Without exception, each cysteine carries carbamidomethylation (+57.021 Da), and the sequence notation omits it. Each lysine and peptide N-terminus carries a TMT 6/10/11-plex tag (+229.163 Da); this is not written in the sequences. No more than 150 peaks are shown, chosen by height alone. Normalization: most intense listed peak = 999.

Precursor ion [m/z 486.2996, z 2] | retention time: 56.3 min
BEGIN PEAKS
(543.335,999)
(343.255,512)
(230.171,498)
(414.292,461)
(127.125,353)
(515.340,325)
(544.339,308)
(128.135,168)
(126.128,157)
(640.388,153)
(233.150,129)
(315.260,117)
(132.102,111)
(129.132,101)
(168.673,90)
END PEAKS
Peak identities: 132.102 -> y1 +L, 233.150 -> y2 +T, 343.255 -> b1 +L, 414.292 -> b2 +A, 543.335 -> b3 +E, 640.388 -> b4 +P, 315.260 -> a1, 515.340 -> a3, 230.171 -> intact tag, 126.128 -> reporter ion, 127.125 -> reporter ion, 128.135 -> reporter ion, 129.132 -> reporter ion, 544.339 -> b3 isotope
Top candidate: LAEPVTL (confidence 0.99)
Modified residues: only the fixed ones
Elemental formula: C42[13C]4H79N8[15N]O13
Calculated mass: 970.5902 Da
Cleavages seen: 6 of 6
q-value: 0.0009
Protein: Elastase 3 like isoform X1 (ela3l, A0A8M9QDY3)
Organism: Danio rerio

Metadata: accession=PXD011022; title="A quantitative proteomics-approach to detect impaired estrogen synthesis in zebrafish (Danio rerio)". The sample was prepared from Danio rerio. Tissue homogenized in urea/thiourea/CHAPS/TEAB; TCEP reduction, iodoacetamide alkylation, overnight trypsin digestion; TMT-6plex labelling and pooling; nanoLC gradient 5–95% acetonitrile, data-dependent acquisition on Q Exactive. Sample conditions: material: liver; time: 21 days exposure. Proteolytic enzyme: trypsin. Data were collected on Q Exactive.